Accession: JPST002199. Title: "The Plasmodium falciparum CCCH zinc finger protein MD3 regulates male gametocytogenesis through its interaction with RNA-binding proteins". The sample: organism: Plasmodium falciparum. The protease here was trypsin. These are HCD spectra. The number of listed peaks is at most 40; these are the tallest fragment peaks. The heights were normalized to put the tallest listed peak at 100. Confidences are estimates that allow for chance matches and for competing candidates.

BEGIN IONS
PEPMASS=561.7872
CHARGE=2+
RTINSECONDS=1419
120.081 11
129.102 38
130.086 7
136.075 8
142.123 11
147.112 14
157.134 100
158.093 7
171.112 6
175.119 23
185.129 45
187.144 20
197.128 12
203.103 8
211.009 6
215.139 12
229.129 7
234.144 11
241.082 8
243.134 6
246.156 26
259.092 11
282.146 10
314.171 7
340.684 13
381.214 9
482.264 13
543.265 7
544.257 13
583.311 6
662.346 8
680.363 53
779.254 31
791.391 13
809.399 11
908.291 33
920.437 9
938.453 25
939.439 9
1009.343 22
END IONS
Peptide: ALEEPTTFSK, 99%
Modified residues: none
Formula: C50H79N11O18
Cleavages seen: 8 of 9
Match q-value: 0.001
Order not fixed by the main ion series: A1-L2
What each peak is: immonium F = 120.081; y1-H2O+ = 129.102; y1-NH3+ = 130.086; y1+ = 147.112; a2+ = 157.134; b2+ = 185.129; int. TT = 203.103; int. LE-CO = 215.139; y2+ = 234.144; int. EE-H2O = 241.082; int. LE = 243.134; int. EE = 259.092; b3+ = 314.171; y6++ = 340.684; y3+ = 381.214; y4+ = 482.264; y5+ = 583.311; y6-H2O+ = 662.346; y6+ = 680.363; y7-H2O+ = 791.391; y7+ = 809.399; y8-H2O+ = 920.437; y8+ = 938.453